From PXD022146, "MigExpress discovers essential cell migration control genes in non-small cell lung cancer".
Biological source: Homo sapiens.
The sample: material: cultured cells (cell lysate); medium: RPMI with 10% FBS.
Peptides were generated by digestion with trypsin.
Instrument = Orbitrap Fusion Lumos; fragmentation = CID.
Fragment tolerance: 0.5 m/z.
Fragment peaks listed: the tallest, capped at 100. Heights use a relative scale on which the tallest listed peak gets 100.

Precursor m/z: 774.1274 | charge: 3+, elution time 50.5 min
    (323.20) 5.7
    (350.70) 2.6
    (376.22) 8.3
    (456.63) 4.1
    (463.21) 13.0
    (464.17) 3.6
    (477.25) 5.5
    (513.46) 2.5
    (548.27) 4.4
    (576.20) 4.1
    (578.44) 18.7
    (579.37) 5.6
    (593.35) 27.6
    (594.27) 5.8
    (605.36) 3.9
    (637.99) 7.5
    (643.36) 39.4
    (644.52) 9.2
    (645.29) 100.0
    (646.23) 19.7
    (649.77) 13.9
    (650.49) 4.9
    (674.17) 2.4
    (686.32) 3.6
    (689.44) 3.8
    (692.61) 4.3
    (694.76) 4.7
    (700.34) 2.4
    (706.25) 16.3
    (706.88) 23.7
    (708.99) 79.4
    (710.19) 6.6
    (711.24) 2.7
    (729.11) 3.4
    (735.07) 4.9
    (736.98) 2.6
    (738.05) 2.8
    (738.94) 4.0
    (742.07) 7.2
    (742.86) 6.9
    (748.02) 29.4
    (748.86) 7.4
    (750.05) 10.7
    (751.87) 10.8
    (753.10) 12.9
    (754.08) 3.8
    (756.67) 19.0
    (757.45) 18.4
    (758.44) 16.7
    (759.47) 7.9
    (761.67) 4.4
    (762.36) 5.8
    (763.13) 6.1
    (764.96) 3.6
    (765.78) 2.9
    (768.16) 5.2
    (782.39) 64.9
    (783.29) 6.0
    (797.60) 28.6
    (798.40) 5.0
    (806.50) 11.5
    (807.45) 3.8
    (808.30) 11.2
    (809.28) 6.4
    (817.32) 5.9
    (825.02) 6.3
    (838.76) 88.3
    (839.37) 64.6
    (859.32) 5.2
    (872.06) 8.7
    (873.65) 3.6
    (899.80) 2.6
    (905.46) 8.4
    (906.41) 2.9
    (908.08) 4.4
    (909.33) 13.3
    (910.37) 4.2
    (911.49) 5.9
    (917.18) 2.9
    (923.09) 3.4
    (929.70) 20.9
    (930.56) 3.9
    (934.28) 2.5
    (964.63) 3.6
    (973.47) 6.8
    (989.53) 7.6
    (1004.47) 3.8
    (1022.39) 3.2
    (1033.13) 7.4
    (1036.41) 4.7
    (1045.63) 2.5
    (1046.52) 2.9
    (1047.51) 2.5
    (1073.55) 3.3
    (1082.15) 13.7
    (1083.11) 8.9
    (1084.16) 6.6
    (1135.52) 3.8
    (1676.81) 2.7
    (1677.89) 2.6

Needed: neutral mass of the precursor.
Multiplying (m/z − 1.00728) by 3 gives a neutral mass of 2319.360 Da.

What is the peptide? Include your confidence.
[TMT6plex]-IK[TMT6plex]PLC[Carbamidomethyl]DLLTVMDSK[TMT6plex] [0.99]

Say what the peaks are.
708.99 (y4+), 748.02 (b9-H2O++), 797.60 (b3+ or b10-H2O++), 593.35 (b6++), 706.88 (b8++), 929.70 (b12++), 756.67 (b9++), 578.44 (y3+), 649.77 (b7++), 909.33 (y6+), 463.21 (y2+), 806.50 (b10++), 808.30 (y5+), 872.06 (b11++), 376.22 (y1+), 989.53 (y13++), 809.28 (y5+ M+1), 762.36 (y11++), 579.37 (y3+ M+1), 910.37 (y6+ M+1), 1135.52 (y8+), 464.17 (y2+ M+1), 1022.39 (y7+), 700.34 (b2+)

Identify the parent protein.
Importin subunit alpha-5 (KPNA1, P52294), residues 425 to 438 (other genes whose proteins hold it: 2).

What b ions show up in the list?
b2, b6, b7, b8, b9, b10, b11 and b12.

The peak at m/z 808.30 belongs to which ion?
Ion: y5+. m/z: 808.30. Corresponds to the last 5 residues (VMDSK), charge 1+.

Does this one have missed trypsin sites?
Missed sites: 0.